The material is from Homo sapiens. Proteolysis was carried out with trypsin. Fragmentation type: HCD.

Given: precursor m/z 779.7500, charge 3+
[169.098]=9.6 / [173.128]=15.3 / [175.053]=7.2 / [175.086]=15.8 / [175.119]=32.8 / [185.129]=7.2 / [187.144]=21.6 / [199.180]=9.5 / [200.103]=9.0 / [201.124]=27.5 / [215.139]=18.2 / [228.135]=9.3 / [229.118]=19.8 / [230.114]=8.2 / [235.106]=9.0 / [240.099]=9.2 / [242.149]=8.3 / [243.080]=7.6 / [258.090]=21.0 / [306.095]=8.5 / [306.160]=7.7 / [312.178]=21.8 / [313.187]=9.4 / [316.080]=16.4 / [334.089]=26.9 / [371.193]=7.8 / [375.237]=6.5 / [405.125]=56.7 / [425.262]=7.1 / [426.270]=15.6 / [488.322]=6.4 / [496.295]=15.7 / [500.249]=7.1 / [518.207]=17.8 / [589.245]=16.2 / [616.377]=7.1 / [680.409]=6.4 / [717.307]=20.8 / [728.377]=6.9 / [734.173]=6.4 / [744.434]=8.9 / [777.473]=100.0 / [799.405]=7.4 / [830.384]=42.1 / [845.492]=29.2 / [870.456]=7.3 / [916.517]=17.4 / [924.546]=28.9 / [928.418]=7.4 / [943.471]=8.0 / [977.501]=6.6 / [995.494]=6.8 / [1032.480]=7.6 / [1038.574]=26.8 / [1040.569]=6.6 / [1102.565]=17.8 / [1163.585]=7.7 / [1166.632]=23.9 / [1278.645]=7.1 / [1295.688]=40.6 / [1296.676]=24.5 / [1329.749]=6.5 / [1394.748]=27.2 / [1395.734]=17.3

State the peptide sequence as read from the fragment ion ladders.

From precursor m/z 779.7500 and charge 3+, the neutral mass comes to 2336.228 Da.

y ions in order from the C-terminus, measured from water plus a proton (19.018):
y1 175.119: +156.101 = R
y2 312.178: +137.059 = H
y3 425.262: +113.084 = L/I
y4 496.295: +71.033 = A
y6 680.409: +184.114 = a mass that would fit A + L/I
y7 777.473: +97.064 = P
y8 924.546: +147.073 = F
y9 1038.574: +114.028 = N
y10 1166.632: +128.058 = Q
y11 1295.688: +129.056 = E
y12 1394.748: +99.060 = V
MH+ exceeds the last y ion by 942.49, corresponding to an open gap

b ladder, read from the N-terminal end, beginning with a proton (1.007):
b(n) 334.089: +333.082 = an open gap
b(n) 405.125: +71.036 = A
b(n) 518.207: +113.082 = L/I
b(n) 589.245: +71.038 = A
b(n) 717.307: +128.062 = Q
b(n) 830.384: +113.077 = L/I
b(n) 943.471: +113.087 = L/I

Combined: [gap 333.082]ALAQLLVEQNFP[gap 184.114]ALHR. These steps give only the mass of each gap. L is written for L/I.

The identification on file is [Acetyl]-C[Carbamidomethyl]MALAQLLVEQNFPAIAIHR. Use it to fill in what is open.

333.082 Da is [Acetyl]-C[Carbamidomethyl]M, whose residues add up to 333.082.
184.114 Da is AI, whose residues add up to 184.121.
Total: 2336.213 Da calculated, 2336.228 Da from the precursor.

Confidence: firm
Fragment matches:
169.098 internal PA
175.053 a1
175.119 y1
185.129 internal AL
200.103 internal AQ
201.124 internal VE-CO
229.118 internal VE
242.149 internal QL
306.095 a2
312.178 y2
313.187 internal LAQ
316.080 b2-H2O
334.089 b2
405.125 b3
425.262 y3
426.270 internal LAQL
496.295 y4
518.207 b4
589.245 b5
680.409 y6
717.307 b6
777.473 y7
830.384 b7
924.546 y8
943.471 b8
1038.574 y9
1166.632 y10
1278.645 y11-NH3
1295.688 y11
1394.748 y12